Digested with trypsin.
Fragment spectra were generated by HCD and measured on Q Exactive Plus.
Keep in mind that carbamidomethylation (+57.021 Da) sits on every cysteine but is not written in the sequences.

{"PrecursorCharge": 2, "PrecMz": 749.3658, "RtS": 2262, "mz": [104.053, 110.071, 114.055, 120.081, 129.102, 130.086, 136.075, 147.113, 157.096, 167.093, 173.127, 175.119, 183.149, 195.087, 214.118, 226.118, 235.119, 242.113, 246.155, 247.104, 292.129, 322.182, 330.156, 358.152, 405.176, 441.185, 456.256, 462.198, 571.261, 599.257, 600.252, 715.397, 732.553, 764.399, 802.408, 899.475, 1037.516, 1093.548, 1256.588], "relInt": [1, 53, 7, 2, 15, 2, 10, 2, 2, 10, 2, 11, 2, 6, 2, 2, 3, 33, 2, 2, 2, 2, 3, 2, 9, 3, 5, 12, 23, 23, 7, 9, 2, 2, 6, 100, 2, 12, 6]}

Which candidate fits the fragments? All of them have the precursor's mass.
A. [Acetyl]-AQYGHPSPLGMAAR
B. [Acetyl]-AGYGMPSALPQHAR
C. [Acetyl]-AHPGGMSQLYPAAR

A - [Acetyl]-AQYGHPSPLGMAAR.

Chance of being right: 99%
Explained peaks:
175.119 y1
246.155 y2
715.397 y7
899.475 y9
1093.548 y11
114.055 b1
242.113 b2
405.176 b3
462.198 b4
599.257 b5
214.118 a2
571.261 a5
167.093 int. GH-CO
195.087 int. GH
235.119 int. HP
292.129 int. QY
358.152 int. YGH
104.053 imm M
110.071 imm H
136.075 imm Y